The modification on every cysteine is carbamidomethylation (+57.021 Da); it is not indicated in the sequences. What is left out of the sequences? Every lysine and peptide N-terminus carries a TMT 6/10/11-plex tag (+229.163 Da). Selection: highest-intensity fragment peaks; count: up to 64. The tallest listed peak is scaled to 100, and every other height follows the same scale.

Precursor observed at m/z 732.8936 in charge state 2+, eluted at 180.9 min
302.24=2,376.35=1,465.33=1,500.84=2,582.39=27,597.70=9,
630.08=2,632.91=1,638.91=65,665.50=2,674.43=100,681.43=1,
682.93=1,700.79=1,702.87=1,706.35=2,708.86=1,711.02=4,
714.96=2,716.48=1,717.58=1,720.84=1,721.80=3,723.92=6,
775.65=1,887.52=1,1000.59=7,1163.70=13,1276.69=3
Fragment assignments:
302.24 y3 +LAV
465.33 y4 +Y
887.52 b6
1000.59 b7 +L
1163.70 b8 +Y
1276.69 b9 +L
723.92 precursor-H2O^2
Best candidate: LEENGDLYLAV
How sure: fairly high, 90%
Could also be: none close
Molecular formula: C63[13C]4H106N13[15N]O22 | Calculated mass: 1463.7711 Da | Taxon: Homo sapiens | Order taken from the database: L1-D6, A10-V11

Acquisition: The sample originates from Homo sapiens. Sample details: run type: fraction series; strain: Jurkat; material: cells; health: T-cell acute lymphoblastic leukemia cell line; time: 4 hours; tmt channels: vehicle (DMSO) x3, ALV1 1 µM, ALV2 1 µM; fraction: 24. Peptides were produced with trypsin as the protease. MS/MS on Orbitrap Fusion Lumos, fragmentation by CID. MS2 resolution: low (0.5 m/z tolerance).